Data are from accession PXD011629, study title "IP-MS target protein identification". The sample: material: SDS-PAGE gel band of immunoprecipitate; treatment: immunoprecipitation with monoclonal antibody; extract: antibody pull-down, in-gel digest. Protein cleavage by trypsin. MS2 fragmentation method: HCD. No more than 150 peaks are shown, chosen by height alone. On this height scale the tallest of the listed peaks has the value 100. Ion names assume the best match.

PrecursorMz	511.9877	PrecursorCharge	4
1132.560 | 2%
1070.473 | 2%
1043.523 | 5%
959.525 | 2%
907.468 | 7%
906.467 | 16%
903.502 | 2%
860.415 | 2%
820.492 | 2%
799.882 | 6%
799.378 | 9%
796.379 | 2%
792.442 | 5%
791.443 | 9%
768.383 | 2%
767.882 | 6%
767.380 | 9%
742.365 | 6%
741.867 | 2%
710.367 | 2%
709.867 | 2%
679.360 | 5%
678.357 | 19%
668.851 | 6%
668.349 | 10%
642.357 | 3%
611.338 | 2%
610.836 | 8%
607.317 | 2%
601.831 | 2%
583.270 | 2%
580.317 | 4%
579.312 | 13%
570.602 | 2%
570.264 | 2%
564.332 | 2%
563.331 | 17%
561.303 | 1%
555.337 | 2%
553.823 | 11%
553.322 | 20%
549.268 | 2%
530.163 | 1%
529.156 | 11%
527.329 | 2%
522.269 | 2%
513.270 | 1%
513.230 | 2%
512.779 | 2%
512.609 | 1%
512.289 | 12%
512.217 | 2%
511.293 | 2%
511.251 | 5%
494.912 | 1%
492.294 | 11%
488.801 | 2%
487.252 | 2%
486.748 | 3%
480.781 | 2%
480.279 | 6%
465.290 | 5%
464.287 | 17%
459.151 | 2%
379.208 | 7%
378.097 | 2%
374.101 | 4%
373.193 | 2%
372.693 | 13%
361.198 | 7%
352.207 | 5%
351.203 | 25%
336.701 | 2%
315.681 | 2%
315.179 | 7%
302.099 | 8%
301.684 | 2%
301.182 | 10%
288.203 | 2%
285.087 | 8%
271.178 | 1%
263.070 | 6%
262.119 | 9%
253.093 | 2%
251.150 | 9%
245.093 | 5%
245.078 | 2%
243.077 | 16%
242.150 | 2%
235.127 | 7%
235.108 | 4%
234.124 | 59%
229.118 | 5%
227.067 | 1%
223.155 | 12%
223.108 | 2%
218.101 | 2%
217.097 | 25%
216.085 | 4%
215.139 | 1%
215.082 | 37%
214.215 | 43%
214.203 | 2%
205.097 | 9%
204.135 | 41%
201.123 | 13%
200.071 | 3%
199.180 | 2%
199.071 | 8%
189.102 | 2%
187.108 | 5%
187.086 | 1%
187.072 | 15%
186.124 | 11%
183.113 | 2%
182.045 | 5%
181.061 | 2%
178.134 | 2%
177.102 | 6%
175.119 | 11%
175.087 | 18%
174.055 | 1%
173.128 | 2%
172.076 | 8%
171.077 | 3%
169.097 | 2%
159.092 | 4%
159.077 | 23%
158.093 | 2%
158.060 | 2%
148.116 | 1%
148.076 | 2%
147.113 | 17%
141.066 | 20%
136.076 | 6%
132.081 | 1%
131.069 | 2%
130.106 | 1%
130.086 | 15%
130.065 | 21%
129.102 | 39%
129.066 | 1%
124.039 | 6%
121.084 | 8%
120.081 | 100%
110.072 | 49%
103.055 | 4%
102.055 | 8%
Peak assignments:
| m/z | ion |
|---|---|
| 147.11 | y1 +K |
| 204.14 | y2 +G |
| 351.20 | y3 +F |
| 464.29 | y4 +L |
| 579.31 | y5 +D |
| 820.49 | y7 +LK |
| 488.80 | y8 2+ +R |
| 553.32 | y9 2+ +E |
| 610.84 | y10 2+ +D |
| 668.35 | y11 2+ +D |
| 741.87 | y12 2+ +M(+15.99) |
| 494.91 | y12 3+ |
| 799.38 | y13 2+ +D |
| 262.12 | b2 +NF |
| 129.10 | y1-H2O |
| 130.09 | y1-NH3 |
| 186.12 | y2-H2O |
| 187.11 | y2-NH3 |
| 561.30 | y5-H2O |
| 601.83 | y10-H2O 2+ |
| 709.87 | y12-CH4SO 2+ |
| 767.38 | y13-CH4SO 2+ |
| 245.09 | b2-NH3 |
| 234.12 | a2 |
| 302.10 | int. GED |
| 378.10 | int. DM(+15.99)D |
| 527.33 | int. ERLK |
| 102.06 | Imm-E |
| 120.08 | Imm-F |
| 121.08 | Imm-F isotope |
| 130.11 | y1-H2O isotope |
| 148.12 | y1 isotope |
| 235.13 | a2 isotope |
| 352.21 | y3 isotope |
| 465.29 | y4 isotope |
| 553.82 | y9 2+ isotope |
| 580.32 | y5 isotope |
| 611.34 | y10 2+ isotope |
| 668.85 | y11 2+ isotope |
| 710.37 | y12-CH4SO 2+ isotope |
| 767.88 | y13-CH4SO 2+ isotope |
| 768.38 | y13-CH4SO 2+ 2nd isotope |
| 799.88 | y13 2+ isotope |
Candidates, best first:
1. NFGEDM(+15.99)DDERLKDLFGK	0.99
Modified residues: oxidation on M6
Elemental formula: C87H133N23O32S
Theoretical neutral mass: 2043.9208 Da
Explained intensity: 43%
Cleavages seen: 13 of 16
Order not shown by the fragments: N1-F2, G3-E4, L11-K12